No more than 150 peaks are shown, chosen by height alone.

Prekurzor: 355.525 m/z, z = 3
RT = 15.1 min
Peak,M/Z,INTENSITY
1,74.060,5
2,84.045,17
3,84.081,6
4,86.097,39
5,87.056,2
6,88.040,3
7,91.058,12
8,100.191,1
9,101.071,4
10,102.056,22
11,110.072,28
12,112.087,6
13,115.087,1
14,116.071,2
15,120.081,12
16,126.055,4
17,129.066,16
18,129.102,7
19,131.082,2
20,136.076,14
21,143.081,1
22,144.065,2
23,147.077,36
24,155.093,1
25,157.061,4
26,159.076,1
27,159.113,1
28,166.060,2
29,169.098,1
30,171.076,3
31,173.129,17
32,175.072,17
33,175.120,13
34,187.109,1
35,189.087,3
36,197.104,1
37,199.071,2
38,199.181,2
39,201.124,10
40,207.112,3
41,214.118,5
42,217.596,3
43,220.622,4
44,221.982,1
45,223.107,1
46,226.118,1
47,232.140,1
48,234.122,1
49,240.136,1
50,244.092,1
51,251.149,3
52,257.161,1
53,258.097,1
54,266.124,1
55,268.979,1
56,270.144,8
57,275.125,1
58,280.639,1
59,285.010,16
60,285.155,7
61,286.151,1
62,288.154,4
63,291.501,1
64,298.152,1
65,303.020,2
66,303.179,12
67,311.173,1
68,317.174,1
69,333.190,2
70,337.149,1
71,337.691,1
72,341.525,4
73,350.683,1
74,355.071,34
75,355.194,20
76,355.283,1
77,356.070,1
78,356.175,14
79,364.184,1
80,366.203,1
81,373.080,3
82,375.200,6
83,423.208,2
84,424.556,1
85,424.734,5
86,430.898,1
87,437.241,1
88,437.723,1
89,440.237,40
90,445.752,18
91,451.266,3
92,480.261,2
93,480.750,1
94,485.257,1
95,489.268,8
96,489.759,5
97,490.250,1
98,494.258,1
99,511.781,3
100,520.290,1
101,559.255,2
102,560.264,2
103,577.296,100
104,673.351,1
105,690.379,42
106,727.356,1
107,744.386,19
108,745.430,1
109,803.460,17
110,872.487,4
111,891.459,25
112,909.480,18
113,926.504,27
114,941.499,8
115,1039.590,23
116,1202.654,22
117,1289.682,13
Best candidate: SSSLIHHQR
How sure: 0.99
Molecular formula: C44H73N17O14 | Calculated monoisotopic mass: 1063.5523 Da | Intensity explained: 53% | Cleavages seen: 8 of 8 | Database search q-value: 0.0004 | Protein: Zinc finger protein 7 (ZNF7, P17097) | Position in protein: 318-326 | Organism: Homo sapiens | Precursor neutral mass: 1063.553 Da
Ion assignments: y1 +R (175.120), y2 +Q (303.179), y3 +H (440.237), y3^2 (220.622), y4 +H (577.296), y5 +I (690.379), y6 +L (803.460), y7^2 +S (445.752), y8^2 +S (489.268), b2 +SS (175.072), y2-NH3 (286.151), y3-NH3 (423.208), y4-NH3 (560.264), y4-NH3^2 (280.639), y5-NH3 (673.351), y7-H2O (872.487), y7-NH3^2 (437.241), y8-H2O^2 (480.261), y8-NH3^2 (480.750), b2-H2O (157.061), b3-H2O (244.092), b7-H2O (744.386), a2 (147.077), internal-SL-CO (173.129), internal-SL (201.124), internal-IH (251.149), internal-HQ (266.124), internal-SSL-H2O (270.144), internal-HH (275.125), internal-SSL (288.154), internal-SLIH (451.266), imm(Q-NH3) (84.045), imm(L/I) (86.097), imm(Q) (101.071), imm(H) (110.072), imm(R-NH3) (112.087)

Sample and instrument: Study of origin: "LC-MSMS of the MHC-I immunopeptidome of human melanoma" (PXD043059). Taxon: Homo sapiens. Conditions of this sample: extract: MHC class I immunoprecipitated peptides. Digestion enzyme: none used. The mass spectrometer used for acquisition was orbitrap.